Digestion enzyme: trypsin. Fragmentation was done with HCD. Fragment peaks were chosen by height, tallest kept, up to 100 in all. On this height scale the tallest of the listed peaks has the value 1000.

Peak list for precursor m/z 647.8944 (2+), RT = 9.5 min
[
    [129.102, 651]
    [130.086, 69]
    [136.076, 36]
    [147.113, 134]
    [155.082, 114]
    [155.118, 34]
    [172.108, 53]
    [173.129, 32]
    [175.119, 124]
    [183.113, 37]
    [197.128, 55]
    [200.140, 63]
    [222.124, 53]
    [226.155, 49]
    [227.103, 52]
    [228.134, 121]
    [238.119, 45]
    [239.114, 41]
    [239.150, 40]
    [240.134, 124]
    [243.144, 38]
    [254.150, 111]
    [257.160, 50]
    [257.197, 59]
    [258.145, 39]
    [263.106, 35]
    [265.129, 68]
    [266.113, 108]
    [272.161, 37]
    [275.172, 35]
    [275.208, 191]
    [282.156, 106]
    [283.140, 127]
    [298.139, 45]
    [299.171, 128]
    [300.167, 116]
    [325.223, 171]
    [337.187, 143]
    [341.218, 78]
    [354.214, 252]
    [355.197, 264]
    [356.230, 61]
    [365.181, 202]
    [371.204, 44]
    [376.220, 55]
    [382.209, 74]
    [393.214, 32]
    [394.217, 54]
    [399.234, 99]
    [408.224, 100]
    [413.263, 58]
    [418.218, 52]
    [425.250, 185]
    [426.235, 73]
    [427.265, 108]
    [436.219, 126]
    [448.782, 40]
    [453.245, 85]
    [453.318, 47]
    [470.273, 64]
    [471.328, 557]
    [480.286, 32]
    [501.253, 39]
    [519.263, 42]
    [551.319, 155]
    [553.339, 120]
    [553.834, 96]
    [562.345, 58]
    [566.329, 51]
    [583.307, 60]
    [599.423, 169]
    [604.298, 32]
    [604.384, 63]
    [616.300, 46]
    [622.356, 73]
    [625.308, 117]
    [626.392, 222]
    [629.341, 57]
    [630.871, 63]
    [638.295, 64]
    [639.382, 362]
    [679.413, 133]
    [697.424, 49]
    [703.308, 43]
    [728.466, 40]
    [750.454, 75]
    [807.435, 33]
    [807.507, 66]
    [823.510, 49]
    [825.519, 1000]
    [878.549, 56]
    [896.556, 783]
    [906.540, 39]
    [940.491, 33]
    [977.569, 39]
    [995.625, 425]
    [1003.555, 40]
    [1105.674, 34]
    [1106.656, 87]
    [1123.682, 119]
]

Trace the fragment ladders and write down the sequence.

The 2+ precursor at m/z 647.8944 corresponds to a neutral mass of 1293.774 Da.

y ladder, starting at 19.018 for water plus a proton, read from the C-terminus:
y1 147.113: +128.095 = K
y2 275.208: +128.095 = K
y4 471.328: +196.120 = a gap consistent with P + V
y5 599.423: +128.095 = K
y6 728.466: +129.043 = E
y7 825.519: +97.053 = P
y8 896.556: +71.037 = A
y9 995.625: +99.069 = V
y10 1123.682: +128.057 = Q
Delta mass, final y ion to intact peptide (MH+): 171.10 = K with the terminal +43.01

Stepping through the b ions from the N-terminus, beginning from a proton (1.007):
b1 172.108: +171.101 = K with the terminal +43.01
b2 300.167: +128.059 = Q
b3 399.234: +99.067 = V
b4 470.273: +71.039 = A

Together the steps give (+43.01)-KQVAPEK<gap 196.120>KK, with each open stretch written as its mass.

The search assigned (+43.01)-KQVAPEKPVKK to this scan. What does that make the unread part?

196.120 Da is PV, whose residues add up to 196.121.
Calculated mass 1293.777 Da; observed 1293.774 Da.

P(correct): 99%
Assigned peaks: y7 825.519, y8 896.556, y1-H2O 129.102, y4 471.328, y9 995.625, prec-NH3(2+) 639.382, int PEK 355.197, y2 275.208, int KPV 325.223, y5 599.423, int PEKPV 551.319, int PEK-H2O 337.187, y1 147.113, int PEKPVK 679.413, int QVA 299.171, b2-NH3 283.140, int EK-H2O 240.134, int QV 228.134, y10-H2O(2+) 553.339, y10 1123.682, b2 300.167, b2-H2O 282.156, b3 399.234, y10-NH3(2+) 553.834, y10-NH3 1106.656, b4-NH3 453.245, b3-NH3 382.209, int APEK 426.235, y1-NH3 130.086, y7-H2O 807.507, b4 470.273, int QV-CO 200.140, y2-H2O 257.197, y10(2+) 562.345, y7(2+) 413.263, y8-H2O 878.549, int PV 197.128, b1 172.108, int PE 227.103, b10-NH3(2+) 566.329, int KP 226.155, y4-H2O 453.318, int APE 298.139, y8(2+) 448.782, y6 728.466, b9-NH3 1003.555, int EK 258.145, y10-H2O 1105.674, b7-NH3 807.435